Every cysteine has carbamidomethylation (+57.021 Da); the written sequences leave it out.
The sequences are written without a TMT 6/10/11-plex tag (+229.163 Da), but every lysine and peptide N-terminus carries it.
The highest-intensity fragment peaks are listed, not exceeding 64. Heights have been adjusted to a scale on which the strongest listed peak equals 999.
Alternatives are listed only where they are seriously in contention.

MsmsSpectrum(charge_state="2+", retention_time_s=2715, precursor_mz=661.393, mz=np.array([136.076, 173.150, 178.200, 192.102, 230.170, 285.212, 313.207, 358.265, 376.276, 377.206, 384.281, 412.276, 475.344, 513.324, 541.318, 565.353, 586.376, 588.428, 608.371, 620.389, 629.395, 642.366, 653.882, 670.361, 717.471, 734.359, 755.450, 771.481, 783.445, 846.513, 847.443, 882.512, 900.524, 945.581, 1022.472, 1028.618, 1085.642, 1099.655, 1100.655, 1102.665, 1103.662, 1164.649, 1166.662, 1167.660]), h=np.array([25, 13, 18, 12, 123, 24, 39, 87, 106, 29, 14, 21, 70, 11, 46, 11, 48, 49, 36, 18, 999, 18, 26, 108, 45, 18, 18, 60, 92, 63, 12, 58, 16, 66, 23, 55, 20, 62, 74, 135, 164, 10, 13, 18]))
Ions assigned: 376.276 = y1+ +K, 475.344 = y2+ +V, 588.428 = y3+ +I, 717.471 = y4+ +E, 846.513 = y5+ +E, 945.581 = y6+ +V, 377.206 = b1+ +M[Oxidation], 734.359 = b4+ +VEE, 847.443 = b5+ +I, 358.265 = y1-H2O+, 412.276 = b2-CH4SO+, 541.318 = b3-CH4SO+, 670.361 = b4-CH4SO+, 783.445 = b5-CH4SO+, 882.512 = b6-CH4SO+, 629.395 = prec-CH4SO++, 230.170 = cleaved tag
Best hit: M[Oxidation]VEEIVK
Confidence in the match: secure, 99%
Runners-up: none found
Mods: oxidation on M1 | Formula: C53[13C]8H106N10[15N]2O17S | Calculated mass: 1320.7729 Da | Intensity explained: 67% | Cleavages seen: 6 of 6 | Protein match: Fibrinogen gamma chain (Fgg, Q8VCM7) | Protein's organism: Mus musculus | Neutral mass: 1320.771 Da | Order not shown by the fragments: none

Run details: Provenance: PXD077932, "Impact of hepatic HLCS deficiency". Source organism: Mus musculus. Recorded for this sample: run type: fraction series; material: liver; genotype: Hlcs floxed; time: 24 h fasted; tmt mix: eGFP-injected control and iCre-injected Hlcs liver knockout; fraction: 13. Digested with trypsin. Instrument and fragmentation method: Orbitrap Fusion Lumos, HCD.